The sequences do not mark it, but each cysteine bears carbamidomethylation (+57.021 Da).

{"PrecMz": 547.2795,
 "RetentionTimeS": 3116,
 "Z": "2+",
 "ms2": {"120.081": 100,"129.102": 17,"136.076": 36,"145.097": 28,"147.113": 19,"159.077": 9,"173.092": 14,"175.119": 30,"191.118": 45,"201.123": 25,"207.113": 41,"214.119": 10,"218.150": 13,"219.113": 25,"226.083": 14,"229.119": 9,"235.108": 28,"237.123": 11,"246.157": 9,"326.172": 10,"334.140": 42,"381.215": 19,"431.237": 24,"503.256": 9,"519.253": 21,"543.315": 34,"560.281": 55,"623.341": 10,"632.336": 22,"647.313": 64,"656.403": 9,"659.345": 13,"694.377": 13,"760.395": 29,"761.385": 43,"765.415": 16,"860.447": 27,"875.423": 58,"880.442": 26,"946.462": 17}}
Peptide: GGVDAALEYAK (firm, 99%)
Modifications: none; Theoretical neutral mass: 1092.5451 Da; Error: -0.6 ppm; Share of listed intensity explained: 20%; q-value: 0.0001; From protein: GEM-interacting protein (GMIP, Q9P107); Residues: 92-102; Species: Homo sapiens; Precursor neutral mass: 1092.544 Da; Order taken from the database: G1-V3, L7-E8
Fragment matches:
mz,ion
147.113,y(1)
218.150,y(2)
381.215,y(3)
623.341,y(5)
694.377,y(6)
765.415,y(7)
880.442,y(8)
214.119,b(3)
129.102,y(1)-H2O
201.123,y(2)-NH3
136.076,immonium Y

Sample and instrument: Sample from Homo sapiens. Sample details: strain: OSU-CLL; material: cells; treatment: alkyne-tagged analog 19; time: 2 h; extract: click-chemistry biotin azide streptavidin pull-down, tryptic digest. The digesting enzyme was trypsin. Spectra were acquired by HCD fragmentation; the instrument was Orbitrap Fusion Lumos.